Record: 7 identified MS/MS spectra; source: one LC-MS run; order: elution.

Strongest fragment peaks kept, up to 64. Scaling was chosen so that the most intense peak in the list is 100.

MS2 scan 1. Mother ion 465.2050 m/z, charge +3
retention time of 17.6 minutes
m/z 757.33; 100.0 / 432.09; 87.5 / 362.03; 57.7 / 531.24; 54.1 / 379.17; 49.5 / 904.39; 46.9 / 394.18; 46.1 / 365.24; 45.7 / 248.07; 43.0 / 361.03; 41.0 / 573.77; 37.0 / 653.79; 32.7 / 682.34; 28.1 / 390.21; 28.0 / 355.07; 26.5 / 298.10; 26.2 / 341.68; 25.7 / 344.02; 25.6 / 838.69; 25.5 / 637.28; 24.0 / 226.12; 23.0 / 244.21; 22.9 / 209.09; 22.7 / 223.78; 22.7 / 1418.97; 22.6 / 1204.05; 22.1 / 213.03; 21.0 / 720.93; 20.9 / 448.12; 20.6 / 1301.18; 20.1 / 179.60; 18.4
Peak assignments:
248.07 b2
379.17 y6^2
390.21 int. NKF
394.18 y3
531.24 y4
573.77 y9^2
637.28 b5
653.79 y10^2
757.33 y6
904.39 y7
Shortlist: {"SC[+57.0215]NKFPEHC[+57.0215]SK": 0.99}

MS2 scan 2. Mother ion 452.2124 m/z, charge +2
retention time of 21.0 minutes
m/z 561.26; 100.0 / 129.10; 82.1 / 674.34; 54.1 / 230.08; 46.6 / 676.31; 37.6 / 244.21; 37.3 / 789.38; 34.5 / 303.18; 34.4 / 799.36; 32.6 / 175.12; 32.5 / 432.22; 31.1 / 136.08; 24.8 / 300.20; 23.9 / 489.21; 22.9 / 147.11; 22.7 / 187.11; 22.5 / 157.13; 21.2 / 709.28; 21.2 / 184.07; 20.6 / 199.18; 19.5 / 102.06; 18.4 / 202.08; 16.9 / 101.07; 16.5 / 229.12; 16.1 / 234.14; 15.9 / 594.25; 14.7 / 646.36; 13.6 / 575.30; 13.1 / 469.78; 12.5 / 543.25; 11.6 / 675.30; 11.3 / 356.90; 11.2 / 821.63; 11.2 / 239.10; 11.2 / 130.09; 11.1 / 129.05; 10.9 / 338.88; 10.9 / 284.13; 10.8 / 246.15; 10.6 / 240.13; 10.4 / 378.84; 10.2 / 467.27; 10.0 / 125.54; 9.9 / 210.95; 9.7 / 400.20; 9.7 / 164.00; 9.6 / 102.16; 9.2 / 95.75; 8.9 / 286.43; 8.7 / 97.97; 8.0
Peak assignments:
101.07 immonium Q
102.06 immonium E
175.12 y1
202.08 a2
230.08 b2
303.18 y2
432.22 y3
543.25 y4-18
561.26 y4
674.34 y5
Shortlist: {"NDLEEQR": 0.99}

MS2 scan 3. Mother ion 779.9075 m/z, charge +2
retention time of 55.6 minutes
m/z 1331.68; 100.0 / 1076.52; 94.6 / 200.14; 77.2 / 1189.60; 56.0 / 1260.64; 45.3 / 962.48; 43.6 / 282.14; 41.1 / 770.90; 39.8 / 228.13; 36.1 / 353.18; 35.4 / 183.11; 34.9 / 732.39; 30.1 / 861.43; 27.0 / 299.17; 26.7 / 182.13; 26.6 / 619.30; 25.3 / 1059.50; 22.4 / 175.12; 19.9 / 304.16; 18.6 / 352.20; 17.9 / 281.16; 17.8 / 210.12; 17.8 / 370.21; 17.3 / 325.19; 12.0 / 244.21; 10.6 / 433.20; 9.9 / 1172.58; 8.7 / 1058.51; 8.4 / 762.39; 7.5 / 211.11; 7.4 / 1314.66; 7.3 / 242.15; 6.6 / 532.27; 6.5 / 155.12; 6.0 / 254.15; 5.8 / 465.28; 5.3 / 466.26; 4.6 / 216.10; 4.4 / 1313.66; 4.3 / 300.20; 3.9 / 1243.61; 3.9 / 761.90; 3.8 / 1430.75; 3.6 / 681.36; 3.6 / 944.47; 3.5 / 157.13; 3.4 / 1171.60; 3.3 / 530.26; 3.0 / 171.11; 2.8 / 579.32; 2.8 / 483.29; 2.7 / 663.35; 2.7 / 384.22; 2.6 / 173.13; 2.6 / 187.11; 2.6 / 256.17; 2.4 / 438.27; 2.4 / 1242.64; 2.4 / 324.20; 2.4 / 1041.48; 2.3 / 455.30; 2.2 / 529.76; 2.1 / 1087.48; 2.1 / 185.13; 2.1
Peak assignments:
157.13 int. AL-28
171.11 int. VA
175.12 y1
185.13 int. AL
187.11 int. SV
200.14 a2
210.12 b2-18
211.11 b2-17
216.10 int. NT
228.13 b2
242.15 int. VAA
256.17 int. AAL
281.16 b3-18
282.14 b3-17
299.17 b3
304.16 y2
352.20 b4-18
353.18 b4-17
370.21 b4
433.20 y3
455.30 a5
465.28 b5-18
466.26 b5-17
483.29 b5
529.76 y9-18^2
530.26 y9-17^2
532.27 y4
579.32 b6-18
619.30 y5
681.36 b7-17
732.39 y6
770.90 prec-18^2
861.43 y7
944.47 y8-18
962.48 y8
1058.51 y9-18
1059.50 y9-17
1076.52 y9
1171.60 y10-18
1172.58 y10-17
1189.60 y10
1243.61 y11-17
1260.64 y11
1313.66 y12-18
1314.66 y12-17
1331.68 y12
1430.75 y13
Shortlist: {"QVAALNTELSVEER": 0.99}

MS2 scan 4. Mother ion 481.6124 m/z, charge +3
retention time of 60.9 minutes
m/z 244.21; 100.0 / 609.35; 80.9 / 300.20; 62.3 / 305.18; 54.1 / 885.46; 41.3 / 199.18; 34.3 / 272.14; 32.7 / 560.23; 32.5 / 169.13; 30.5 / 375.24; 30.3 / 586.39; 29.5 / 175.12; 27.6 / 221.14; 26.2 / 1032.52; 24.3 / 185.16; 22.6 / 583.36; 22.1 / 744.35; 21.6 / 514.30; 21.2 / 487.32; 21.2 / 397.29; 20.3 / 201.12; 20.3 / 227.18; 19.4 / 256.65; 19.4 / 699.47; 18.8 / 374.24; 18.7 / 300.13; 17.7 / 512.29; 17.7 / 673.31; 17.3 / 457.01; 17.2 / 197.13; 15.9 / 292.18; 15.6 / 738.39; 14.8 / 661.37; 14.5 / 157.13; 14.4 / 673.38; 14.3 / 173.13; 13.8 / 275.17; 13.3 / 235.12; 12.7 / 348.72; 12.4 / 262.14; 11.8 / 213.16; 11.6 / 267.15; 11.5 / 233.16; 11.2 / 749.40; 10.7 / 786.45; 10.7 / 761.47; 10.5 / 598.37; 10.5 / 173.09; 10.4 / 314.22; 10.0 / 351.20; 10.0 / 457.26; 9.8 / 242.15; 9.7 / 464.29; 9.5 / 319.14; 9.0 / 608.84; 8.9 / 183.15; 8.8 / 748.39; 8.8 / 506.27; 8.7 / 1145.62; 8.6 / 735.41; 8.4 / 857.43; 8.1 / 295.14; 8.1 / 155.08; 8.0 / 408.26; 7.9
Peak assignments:
201.12 y2-17
275.17 y3
374.24 y4
487.32 y5
560.23 b6
586.39 y6
673.31 b7
699.47 y7
744.35 b8
857.43 b9
Shortlist: {"KSGGDDIAIVLVGAK": 0.99}

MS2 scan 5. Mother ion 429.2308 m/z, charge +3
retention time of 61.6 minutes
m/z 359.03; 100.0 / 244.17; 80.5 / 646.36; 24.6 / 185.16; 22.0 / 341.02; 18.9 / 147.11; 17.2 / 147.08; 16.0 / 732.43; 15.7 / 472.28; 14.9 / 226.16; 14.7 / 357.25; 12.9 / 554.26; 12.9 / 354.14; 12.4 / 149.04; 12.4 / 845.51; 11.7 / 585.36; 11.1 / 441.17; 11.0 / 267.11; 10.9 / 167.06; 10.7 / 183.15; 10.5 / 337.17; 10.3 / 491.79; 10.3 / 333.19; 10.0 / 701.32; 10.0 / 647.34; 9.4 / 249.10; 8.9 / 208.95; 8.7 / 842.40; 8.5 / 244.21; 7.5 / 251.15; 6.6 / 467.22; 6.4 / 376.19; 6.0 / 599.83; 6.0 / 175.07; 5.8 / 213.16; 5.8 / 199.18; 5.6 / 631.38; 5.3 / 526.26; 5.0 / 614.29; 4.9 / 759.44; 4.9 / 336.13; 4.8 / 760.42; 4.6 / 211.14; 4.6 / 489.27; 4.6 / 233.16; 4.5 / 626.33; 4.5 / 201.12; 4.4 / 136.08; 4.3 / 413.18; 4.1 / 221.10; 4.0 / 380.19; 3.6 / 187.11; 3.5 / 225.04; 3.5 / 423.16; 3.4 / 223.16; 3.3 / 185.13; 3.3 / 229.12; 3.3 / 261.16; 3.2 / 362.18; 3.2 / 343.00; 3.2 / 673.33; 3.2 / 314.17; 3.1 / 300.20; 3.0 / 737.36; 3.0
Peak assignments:
147.08 a2
147.11 y1
175.07 b2
226.16 y2-18
244.17 y2
336.13 int. SEH-18
354.14 int. SEH
357.25 y3
376.19 int. FID
413.18 a4
423.16 b4-18
441.17 b4
467.22 int. SEHL
472.28 y4
489.27 int. LFID
491.79 y8^2
526.26 a5
554.26 b5
585.36 y5
599.83 y10^2
673.33 a6
701.32 b6
732.43 y6
845.51 y7
Shortlist: {"SSEHLFIDLPK": 0.99}

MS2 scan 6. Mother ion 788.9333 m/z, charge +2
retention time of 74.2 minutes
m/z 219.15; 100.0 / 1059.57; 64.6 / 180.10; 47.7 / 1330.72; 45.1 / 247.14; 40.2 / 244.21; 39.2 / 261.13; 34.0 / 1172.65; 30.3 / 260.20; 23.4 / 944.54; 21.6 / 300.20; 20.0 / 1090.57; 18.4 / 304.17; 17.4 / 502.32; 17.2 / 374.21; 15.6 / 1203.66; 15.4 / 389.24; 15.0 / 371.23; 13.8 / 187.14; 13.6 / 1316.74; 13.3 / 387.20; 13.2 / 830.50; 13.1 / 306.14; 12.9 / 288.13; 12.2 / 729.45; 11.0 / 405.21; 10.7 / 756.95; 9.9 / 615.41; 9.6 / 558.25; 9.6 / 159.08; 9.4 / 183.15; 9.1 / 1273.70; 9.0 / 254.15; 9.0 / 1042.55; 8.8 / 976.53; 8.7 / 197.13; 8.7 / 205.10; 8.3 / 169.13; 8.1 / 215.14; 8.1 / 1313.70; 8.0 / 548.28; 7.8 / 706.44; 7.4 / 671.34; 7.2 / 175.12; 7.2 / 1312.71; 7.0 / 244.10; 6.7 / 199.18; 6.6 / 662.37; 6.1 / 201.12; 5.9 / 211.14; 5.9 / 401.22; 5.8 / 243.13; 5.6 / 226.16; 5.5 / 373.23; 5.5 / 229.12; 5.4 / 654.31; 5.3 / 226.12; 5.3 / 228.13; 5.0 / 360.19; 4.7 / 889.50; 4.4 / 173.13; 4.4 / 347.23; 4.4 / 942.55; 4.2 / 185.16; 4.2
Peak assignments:
159.08 int. GT
187.14 int. TI-28
197.13 int. TI-18
201.12 int. ID-28
205.10 int. FG
215.14 int. TI
219.15 a2
228.13 int. NL
229.12 int. ID
243.13 int. LE
247.14 b2
260.20 y2
288.13 int. FGT-18
304.17 b3
306.14 int. FGT
371.23 y3-18
387.20 b4-18
389.24 y3
405.21 b4
502.32 y4
615.41 y5
729.45 y6
830.50 y7
944.54 y8
1042.55 y9-17
1059.57 y9
1172.65 y10
1273.70 y11
1312.71 y12-18
1313.70 y12-17
1330.72 y12
Shortlist: {"VFGTIDNTNLLELK": 0.99}

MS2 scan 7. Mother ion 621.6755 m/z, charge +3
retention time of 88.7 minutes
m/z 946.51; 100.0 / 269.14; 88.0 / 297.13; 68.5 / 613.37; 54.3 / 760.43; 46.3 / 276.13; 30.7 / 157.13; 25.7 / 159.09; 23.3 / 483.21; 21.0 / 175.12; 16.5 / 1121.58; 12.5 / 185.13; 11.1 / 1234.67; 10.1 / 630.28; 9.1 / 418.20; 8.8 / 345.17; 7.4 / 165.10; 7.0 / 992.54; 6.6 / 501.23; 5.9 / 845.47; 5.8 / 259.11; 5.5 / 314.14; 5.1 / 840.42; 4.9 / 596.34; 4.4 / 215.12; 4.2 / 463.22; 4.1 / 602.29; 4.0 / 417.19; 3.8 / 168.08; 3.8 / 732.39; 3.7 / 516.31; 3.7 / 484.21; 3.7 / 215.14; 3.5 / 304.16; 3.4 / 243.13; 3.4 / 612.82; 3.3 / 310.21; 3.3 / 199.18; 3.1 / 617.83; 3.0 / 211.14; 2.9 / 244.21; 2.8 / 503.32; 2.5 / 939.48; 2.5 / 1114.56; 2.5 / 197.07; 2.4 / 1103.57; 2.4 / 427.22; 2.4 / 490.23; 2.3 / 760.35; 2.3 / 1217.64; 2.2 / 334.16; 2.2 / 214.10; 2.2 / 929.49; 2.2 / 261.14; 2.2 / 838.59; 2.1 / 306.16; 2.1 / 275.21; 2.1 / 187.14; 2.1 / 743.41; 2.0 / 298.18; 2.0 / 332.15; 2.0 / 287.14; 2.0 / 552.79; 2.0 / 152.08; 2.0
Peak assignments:
157.13 a2
185.13 b2
275.21 y2
503.32 y4
617.83 y10^2
732.39 y6
845.47 y7
992.54 y8
1103.57 y9-18
1121.58 y9
1217.64 y10-17
1234.67 y10
Shortlist: {"ALETTIIEFINDIDKK": 0.90}

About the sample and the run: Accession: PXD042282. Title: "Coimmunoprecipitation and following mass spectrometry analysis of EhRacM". The sample was obtained from Entamoeba histolytica HM-1:IMSS. Conditions of this sample: strain: HM-1:IMSS; material: trophozoites; genotype: empty vector (pEhEx-HA mock); treatment: DSP crosslinking; medium: BIS medium; extract: anti-HA co-immunoprecipitation eluate. Peptides were produced with trypsin as the protease. Source instrument: Orbitrap Fusion Lumos.